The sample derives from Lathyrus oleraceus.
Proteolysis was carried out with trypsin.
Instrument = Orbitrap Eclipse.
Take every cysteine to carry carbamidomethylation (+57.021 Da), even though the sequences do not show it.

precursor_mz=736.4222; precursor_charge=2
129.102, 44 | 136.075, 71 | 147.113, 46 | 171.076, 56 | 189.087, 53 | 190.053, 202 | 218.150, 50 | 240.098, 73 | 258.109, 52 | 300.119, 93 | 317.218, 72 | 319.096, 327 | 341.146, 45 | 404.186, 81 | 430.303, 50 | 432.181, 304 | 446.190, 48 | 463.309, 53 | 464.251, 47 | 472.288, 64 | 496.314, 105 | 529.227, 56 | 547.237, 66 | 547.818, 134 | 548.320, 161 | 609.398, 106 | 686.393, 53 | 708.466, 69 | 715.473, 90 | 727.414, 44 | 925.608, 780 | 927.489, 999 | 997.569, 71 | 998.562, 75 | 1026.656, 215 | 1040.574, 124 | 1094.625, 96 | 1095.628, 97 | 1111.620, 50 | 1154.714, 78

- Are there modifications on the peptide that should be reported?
  No, none to report.

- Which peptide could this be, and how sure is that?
  TSEQTPLTALIVAK, firm, 99%

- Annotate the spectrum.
  - 147.113: y1+
- 218.150: y2+
- 317.218: y3+
- 430.303: y4+
- 715.473: y7+
- 925.608: y9+
- 463.309: y9++
- 1026.656: y10+
- 1154.714: y11+
- 189.087: b2+
- 446.190: b4+
- 547.237: b5+
- 129.102: y1-H2O+
- 171.076: b2-H2O+
- 300.119: b3-H2O+
- 529.227: b5-H2O+
- 727.414: precursor-H2O++
- 496.314: internal PLTAL
- 609.398: internal PLTALI

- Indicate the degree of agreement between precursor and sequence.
  The expected m/z is 736.4220, making the error +0.3 ppm.

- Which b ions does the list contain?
  b2, b4 and b5.